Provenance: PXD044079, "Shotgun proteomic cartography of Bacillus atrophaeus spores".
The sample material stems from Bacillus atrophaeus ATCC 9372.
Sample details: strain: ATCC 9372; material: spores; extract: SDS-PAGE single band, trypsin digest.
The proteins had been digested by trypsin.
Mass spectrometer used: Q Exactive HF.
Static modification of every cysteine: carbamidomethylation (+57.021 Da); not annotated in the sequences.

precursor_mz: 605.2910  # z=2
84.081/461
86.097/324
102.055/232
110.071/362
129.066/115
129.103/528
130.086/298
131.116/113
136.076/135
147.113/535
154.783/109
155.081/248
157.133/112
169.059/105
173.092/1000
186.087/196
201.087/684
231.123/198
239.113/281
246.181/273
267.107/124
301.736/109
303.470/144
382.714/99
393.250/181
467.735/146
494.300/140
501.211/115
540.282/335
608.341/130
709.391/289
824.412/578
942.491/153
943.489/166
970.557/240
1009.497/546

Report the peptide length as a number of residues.
It contains 11 residues.

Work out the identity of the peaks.
y1 at 147.113; y2 at 246.181; y3 at 393.250; y4 at 494.300; y5 at 608.341; y6 at 709.391; y7 at 824.412; y9 at 1009.497; b2 at 201.087; y1-H2O at 129.103; y1-NH3 at 130.086; y8-H2O++ at 467.735; a2 at 173.092; GQ internal at 186.087; Imm-K-NH3 at 84.081; Imm-E at 102.055

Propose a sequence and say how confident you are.
AEGQDTNTFVK
Assignment confidence: 99%
Close rivals: nothing close